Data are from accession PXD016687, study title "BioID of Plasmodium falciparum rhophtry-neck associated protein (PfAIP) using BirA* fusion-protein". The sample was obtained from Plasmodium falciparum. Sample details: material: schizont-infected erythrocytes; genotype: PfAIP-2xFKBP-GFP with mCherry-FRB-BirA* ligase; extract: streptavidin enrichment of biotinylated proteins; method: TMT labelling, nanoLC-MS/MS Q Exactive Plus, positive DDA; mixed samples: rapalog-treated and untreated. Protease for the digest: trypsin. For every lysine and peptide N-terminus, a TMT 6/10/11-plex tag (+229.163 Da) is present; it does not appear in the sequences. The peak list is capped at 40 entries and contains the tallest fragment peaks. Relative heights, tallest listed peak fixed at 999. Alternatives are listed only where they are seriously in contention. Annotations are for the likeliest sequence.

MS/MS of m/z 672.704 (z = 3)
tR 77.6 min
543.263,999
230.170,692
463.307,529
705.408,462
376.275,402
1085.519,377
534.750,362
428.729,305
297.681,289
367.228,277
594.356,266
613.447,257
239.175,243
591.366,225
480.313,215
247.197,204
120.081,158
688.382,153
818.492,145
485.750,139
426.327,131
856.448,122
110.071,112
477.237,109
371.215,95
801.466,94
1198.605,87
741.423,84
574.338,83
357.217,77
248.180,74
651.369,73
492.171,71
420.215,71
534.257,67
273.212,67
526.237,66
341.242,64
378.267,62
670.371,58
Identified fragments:
m/z 376.275: y1
m/z 463.307: y2
m/z 591.366: y3
m/z 705.408: y4
m/z 818.492: y5
m/z 367.228: b1
m/z 480.313: b2
m/z 594.356: b3
m/z 297.681: b3^2
m/z 741.423: b4
m/z 371.215: b4^2
m/z 856.448: b5
m/z 428.729: b5^2
m/z 485.750: b6^2
m/z 1085.519: b7
m/z 543.263: b7^2
m/z 1198.605: b8
m/z 574.338: y3-NH3
m/z 688.382: y4-NH3
m/z 801.466: y5-NH3
m/z 420.215: b5-NH3^2
m/z 477.237: b6-NH3^2
m/z 534.257: b7-H2O^2
m/z 534.750: b7-NH3^2
m/z 492.171: internal-FDND
m/z 110.071: immonium H
m/z 120.081: immonium F
m/z 230.170: whole tag
Rank 1: HLNFDNDLLNQSK
Confidence: 99%
Matched intensity: 84%
Neutral mass: 2015.090 Da
Peptide ends: one end was not made by the enzyme